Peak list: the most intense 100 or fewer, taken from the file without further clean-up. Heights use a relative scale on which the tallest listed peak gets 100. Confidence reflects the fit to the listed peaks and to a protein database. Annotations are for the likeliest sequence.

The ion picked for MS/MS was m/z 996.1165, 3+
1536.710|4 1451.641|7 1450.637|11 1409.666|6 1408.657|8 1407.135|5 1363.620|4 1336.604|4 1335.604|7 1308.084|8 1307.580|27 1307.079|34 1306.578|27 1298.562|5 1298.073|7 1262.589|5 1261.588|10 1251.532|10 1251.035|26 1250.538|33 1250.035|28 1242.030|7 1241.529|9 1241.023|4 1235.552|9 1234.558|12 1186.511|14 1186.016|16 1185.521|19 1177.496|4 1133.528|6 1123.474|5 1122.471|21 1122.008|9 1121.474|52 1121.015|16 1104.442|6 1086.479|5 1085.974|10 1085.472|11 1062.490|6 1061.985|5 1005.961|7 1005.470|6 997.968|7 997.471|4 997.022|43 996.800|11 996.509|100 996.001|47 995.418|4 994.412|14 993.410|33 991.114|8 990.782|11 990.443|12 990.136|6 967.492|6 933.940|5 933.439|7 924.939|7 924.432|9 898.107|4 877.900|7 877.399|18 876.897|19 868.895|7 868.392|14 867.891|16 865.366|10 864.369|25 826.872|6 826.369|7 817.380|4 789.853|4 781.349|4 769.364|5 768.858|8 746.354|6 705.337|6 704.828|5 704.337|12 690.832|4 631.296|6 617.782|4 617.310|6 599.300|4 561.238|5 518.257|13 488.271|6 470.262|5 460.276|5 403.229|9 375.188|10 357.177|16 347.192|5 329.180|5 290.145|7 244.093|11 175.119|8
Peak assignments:
m/z 175.119: y(1)
m/z 290.145: y(2)
m/z 403.229: y(3)
m/z 518.257: y(4)
m/z 704.337: y(5)
m/z 864.369: y(6)
m/z 993.410: y(7)
m/z 1121.474: y(8)
m/z 561.238: y(8)(2+)
m/z 1234.558: y(9)
m/z 617.782: y(9)(2+)
m/z 1335.604: y(10)
m/z 1450.637: y(11)
m/z 789.853: y(12)(2+)
m/z 1005.470: y(15)(2+)
m/z 1085.472: y(16)(2+)
m/z 1121.015: y(17)(2+)
m/z 1185.521: y(18)(2+)
m/z 1250.035: y(19)(2+)
m/z 1306.578: y(20)(2+)
m/z 375.188: b(4)
m/z 488.271: b(5)
m/z 617.310: b(6)
m/z 746.354: b(7)
m/z 817.380: b(8)
m/z 1133.528: b(10)
m/z 1261.588: b(11)
m/z 631.296: b(11)(2+)
m/z 1408.657: b(12)
m/z 704.828: b(12)(2+)
m/z 1536.710: b(13)
m/z 768.858: b(13)(2+)
m/z 826.369: b(14)(2+)
m/z 876.897: b(15)(2+)
m/z 933.439: b(16)(2+)
m/z 1061.985: b(18)(2+)
m/z 1104.442: y(8)-17
m/z 1241.023: y(19)-18(2+)
m/z 1241.529: y(19)-17(2+)
m/z 1298.073: y(20)-17(2+)
m/z 244.093: b(3)-18
m/z 357.177: b(4)-18
m/z 470.262: b(5)-18
m/z 599.300: b(6)-18
m/z 867.891: b(15)-18(2+)
m/z 924.432: b(16)-18(2+)
m/z 347.192: a(4)
m/z 460.276: a(5)
m/z 990.443: precursor-17(3+)
m/z 705.337: y(5) M+1
m/z 769.364: b(13)(2+) M+1
m/z 826.872: b(14)(2+) M+1
m/z 865.366: y(6) M+1
m/z 868.392: b(15)-18(2+) M+1
m/z 868.895: b(15)-18(2+) M+2
m/z 877.399: b(15)(2+) M+1
m/z 877.900: b(15)(2+) M+2
m/z 924.939: b(16)-18(2+) M+1
m/z 933.940: b(16)(2+) M+1
m/z 990.782: precursor-17(3+) M+1
m/z 991.114: precursor-17(3+) M+2
m/z 994.412: y(7) M+1
m/z 995.418: y(7) M+2
m/z 1062.490: b(18)(2+) M+1
m/z 1085.974: y(16)(2+) M+1
m/z 1086.479: y(16)(2+) M+2
m/z 1122.471: y(8) M+1
m/z 1123.474: y(8) M+2
m/z 1186.016: y(18)(2+) M+1
m/z 1186.511: y(18)(2+) M+2
m/z 1235.552: y(9) M+1
m/z 1242.030: y(19)-17(2+) M+1
m/z 1250.538: y(19)(2+) M+1
m/z 1251.035: y(19)(2+) M+2
m/z 1251.532: y(19)(2+) M+3
m/z 1262.589: b(11) M+1
m/z 1307.079: y(20)(2+) M+1
m/z 1307.580: y(20)(2+) M+2
m/z 1308.084: y(20)(2+) M+3
m/z 1336.604: y(10) M+1
m/z 1409.666: b(12) M+1
m/z 1451.641: y(11) M+1
Peptide matches:
#1 SSSILEEAC[+57.0215]RQFQDTLQEC[+57.0215]WDLDR [very high, 99%]
Elemental formula: C124H192N36O46S2; Error: +1.5 ppm; Share of listed intensity explained: 77%; Backbone bonds with an ion: 20 of 23; Residues whose order the peaks leave open: S1-I4

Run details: Experimental condition: run type: standard. Dissociation method: HCD. The sample consists of synthetic peptides.